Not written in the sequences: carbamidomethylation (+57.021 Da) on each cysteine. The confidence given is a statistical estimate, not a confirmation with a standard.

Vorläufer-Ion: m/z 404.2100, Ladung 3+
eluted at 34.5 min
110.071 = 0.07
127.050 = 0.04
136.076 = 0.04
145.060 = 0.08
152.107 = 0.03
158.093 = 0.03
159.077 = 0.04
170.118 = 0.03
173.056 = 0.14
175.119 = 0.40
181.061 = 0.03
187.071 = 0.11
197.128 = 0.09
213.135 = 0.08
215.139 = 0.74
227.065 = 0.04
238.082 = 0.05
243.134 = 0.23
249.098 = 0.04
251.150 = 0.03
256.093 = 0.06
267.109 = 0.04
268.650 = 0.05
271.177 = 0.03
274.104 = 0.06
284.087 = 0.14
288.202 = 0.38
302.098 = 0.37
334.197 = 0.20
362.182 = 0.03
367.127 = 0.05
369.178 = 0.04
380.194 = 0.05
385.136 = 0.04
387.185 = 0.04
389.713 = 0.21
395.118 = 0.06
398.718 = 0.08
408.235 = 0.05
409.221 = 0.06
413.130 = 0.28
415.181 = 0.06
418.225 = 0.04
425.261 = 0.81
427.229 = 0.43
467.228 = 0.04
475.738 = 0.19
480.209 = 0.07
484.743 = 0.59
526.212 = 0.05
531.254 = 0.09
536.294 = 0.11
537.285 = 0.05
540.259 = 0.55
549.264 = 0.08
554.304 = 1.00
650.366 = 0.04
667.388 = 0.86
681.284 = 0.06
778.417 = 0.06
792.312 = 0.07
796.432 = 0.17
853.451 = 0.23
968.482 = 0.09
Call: LEN[Deamidated]GELEHIR
Probability: 90%
Mods: deamidation on N3; Theoretical neutral mass: 1209.5990 Da; Precursor error: +7.6 ppm; Explained intensity: 87%; Bond coverage: 9 of 9; Measured neutral mass: 1209.608 Da
Explained peaks: 554.30 y4, 667.39 y5, 425.26 y3, 215.14 a2, 484.74 y8++, 540.26 y9-H2O++, 427.23 y7++, 175.12 y1, 288.20 y2, 302.10 internal-EN[Deamidated]G, 243.13 b2, 853.45 y7, 389.71 y6-H2O++, 334.20 y5++, 475.74 y8-H2O++, 796.43 y6, 284.09 internal-EN[Deamidated]G-H2O, 173.06 internal-N[Deamidated]G, 536.29 y4-H2O, 187.07 internal-GE, 968.48 y8, 398.72 y6++, 213.14 y3++, 145.06 internal-N[Deamidated]G-CO, 549.26 y9++, 110.07 imm. H, 415.18 b4, 778.42 y6-H2O, 408.24 y3-NH3, 526.21 b5-H2O, 268.65 y4-H2O++, 380.19 internal-LEH, 249.10 internal-EH-H2O, 387.19 a4, 418.23 y7-H2O++, 267.11 internal-EH, 650.37 y5-NH3, 159.08 internal-GE-CO, 251.15 internal-HI, 158.09 y1-NH3, 271.18 y2-NH3, 362.18 internal-LEH-H2O

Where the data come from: Material from Homo sapiens was analysed. Cleaved with trypsin. Fragmentation was done with HCD.